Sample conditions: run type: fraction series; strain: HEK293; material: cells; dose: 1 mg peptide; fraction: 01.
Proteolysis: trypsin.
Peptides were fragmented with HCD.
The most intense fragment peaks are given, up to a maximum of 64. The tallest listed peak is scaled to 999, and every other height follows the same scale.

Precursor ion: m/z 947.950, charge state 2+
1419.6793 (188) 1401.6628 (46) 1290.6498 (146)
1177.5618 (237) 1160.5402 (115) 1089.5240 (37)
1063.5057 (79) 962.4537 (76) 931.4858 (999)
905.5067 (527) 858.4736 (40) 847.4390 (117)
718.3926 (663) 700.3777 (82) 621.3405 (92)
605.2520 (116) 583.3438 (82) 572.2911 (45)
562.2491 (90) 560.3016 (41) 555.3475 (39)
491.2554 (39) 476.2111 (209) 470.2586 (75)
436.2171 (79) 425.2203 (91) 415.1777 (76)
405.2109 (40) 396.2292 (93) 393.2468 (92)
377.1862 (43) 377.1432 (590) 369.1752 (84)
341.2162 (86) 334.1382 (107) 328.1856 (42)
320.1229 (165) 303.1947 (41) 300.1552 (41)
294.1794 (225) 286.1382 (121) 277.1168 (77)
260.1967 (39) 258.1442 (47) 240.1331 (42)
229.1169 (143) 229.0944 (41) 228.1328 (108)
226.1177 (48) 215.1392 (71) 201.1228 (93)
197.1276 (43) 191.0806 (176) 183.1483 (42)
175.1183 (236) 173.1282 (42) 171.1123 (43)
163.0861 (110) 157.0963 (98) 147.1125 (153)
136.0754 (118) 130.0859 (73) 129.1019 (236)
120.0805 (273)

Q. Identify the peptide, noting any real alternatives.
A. [Carbamyl]-FEGVELNTDEPPMVFK [fairly confident, 90%]

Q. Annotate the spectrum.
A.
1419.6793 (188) [y12] 1401.6628 (46) [y12-H2O] 1290.6498 (146) [y11]
1177.5618 (237) [y10] 1160.5402 (115) [y10-NH3] 1089.5240 (37) [unknown]
1063.5057 (79) [y9] 962.4537 (76) [y8] 931.4858 (999) [unknown]
905.5067 (527) [unknown] 858.4736 (40) [unknown] 847.4390 (117) [y7]
718.3926 (663) [y6] 700.3777 (82) [unknown] 621.3405 (92) [y5]
605.2520 (116) [b5] 583.3438 (82) [unknown] 572.2911 (45) [internal-PPMVF]
562.2491 (90) [unknown] 560.3016 (41) [unknown] 555.3475 (39) [unknown]
491.2554 (39) [unknown] 476.2111 (209) [b4] 470.2586 (75) [unknown]
436.2171 (79) [unknown] 425.2203 (91) [internal-PPMV] 415.1777 (76) [internal-EGVE]
405.2109 (40) [unknown] 396.2292 (93) [unknown] 393.2468 (92) [y3]
377.1862 (43) [unknown] 377.1432 (590) [b3] 369.1752 (84) [unknown]
341.2162 (86) [unknown] 334.1382 (107) [unknown] 328.1856 (42) [unknown]
320.1229 (165) [b2] 303.1947 (41) [unknown] 300.1552 (41) [unknown]
294.1794 (225) [y2] 286.1382 (121) [internal-EGV] 277.1168 (77) [unknown]
260.1967 (39) [unknown] 258.1442 (47) [unknown] 240.1331 (42) [unknown]
229.1169 (143) [internal-VE] 229.0944 (41) [unknown] 228.1328 (108) [internal-LN]
226.1177 (48) [unknown] 215.1392 (71) [unknown] 201.1228 (93) [internal-VE-CO]
197.1276 (43) [unknown] 191.0806 (176) [b1] 183.1483 (42) [unknown]
175.1183 (236) [unknown] 173.1282 (42) [unknown] 171.1123 (43) [unknown]
163.0861 (110) [a1] 157.0963 (98) [internal-GV] 147.1125 (153) [y1]
136.0754 (118) [unknown] 130.0859 (73) [y1-NH3] 129.1019 (236) [y1-H2O]
120.0805 (273) [F immonium]

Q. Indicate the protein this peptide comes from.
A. Ubiquitin carboxyl-terminal hydrolase 14 (USP14, P54578), residues 15 to 30.

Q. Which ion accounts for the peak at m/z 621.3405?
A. That's y5 at m/z 621.3405, in other words the last 5 residues (PMVFK), charge 1+.